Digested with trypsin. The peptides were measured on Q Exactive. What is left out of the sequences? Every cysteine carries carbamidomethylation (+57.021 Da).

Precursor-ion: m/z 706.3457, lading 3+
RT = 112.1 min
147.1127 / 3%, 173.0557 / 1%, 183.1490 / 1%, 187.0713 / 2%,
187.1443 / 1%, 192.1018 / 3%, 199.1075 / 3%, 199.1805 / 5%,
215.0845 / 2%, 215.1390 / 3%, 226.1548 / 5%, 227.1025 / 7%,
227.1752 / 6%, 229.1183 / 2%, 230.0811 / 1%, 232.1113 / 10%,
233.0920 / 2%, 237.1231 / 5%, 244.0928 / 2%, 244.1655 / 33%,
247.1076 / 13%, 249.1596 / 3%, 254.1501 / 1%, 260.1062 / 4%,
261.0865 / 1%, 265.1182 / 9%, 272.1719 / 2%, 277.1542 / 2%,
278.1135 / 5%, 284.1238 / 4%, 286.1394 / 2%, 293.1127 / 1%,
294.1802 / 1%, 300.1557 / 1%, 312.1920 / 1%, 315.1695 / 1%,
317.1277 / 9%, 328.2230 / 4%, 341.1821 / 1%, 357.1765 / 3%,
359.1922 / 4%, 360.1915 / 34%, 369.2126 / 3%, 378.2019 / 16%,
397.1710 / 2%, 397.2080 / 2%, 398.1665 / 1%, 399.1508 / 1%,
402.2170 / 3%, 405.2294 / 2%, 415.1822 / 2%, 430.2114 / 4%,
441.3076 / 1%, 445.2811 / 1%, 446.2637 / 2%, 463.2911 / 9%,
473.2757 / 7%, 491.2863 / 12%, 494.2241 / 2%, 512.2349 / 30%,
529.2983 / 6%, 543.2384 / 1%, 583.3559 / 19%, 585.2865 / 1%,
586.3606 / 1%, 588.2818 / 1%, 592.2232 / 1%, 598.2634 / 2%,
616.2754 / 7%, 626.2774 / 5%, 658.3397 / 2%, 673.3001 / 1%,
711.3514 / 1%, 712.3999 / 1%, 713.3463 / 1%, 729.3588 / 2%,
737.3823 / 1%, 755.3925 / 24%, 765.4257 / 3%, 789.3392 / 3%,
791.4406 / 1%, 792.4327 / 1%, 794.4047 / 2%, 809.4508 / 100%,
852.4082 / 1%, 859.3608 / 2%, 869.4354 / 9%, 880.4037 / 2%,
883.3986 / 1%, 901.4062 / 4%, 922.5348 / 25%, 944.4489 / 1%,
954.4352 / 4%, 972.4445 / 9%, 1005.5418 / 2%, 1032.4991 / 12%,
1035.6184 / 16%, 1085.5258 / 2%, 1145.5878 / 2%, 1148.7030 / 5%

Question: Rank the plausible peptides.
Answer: CVGIGEIDGAIYNPEGIDPK
Conf.: 99%
Other contenders: none in contention

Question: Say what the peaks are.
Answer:
147.1127 y1
226.1548 y2-H2O
232.1113 a2
244.0928 int(DGA)
244.1655 y2
260.1062 b2
284.1238 int(PEG)
286.1394 int(IDG)
300.1557 int(IGE)
317.1277 b3
341.1821 y3-H2O
357.1765 int(GIGE)
359.1922 y3
378.2019 y7^2
397.2080 int(PEGI)
398.1665 int(NPEG)
402.2170 a4
415.1822 int(GEID)
430.2114 b4
512.2349 int(PEGID)
529.2983 y5
588.2818 a6
598.2634 b6-H2O
616.2754 b6
658.3397 y6
711.3514 b7-H2O
729.3588 b7
737.3823 y7-H2O
755.3925 y7
852.4082 y8-NH3
869.4354 y8
883.3986 b9-H2O
901.4062 b9
944.4489 a10
954.4352 b10-H2O
972.4445 b10
1032.4991 y9
1085.5258 b11
1145.5878 y10

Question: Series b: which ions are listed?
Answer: b2, b3, b4, b6, b7, b9, b10 and b11.

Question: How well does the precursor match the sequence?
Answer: Calc. m/z 706.3455, error +0.3 ppm.

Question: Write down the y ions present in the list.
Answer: y1, y2, y3, y5, y6, y7, y8, y9 and y10.

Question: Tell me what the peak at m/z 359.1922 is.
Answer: At m/z 359.1922 the ion is y3, which denotes the last 3 residues (DPK), charge 1+.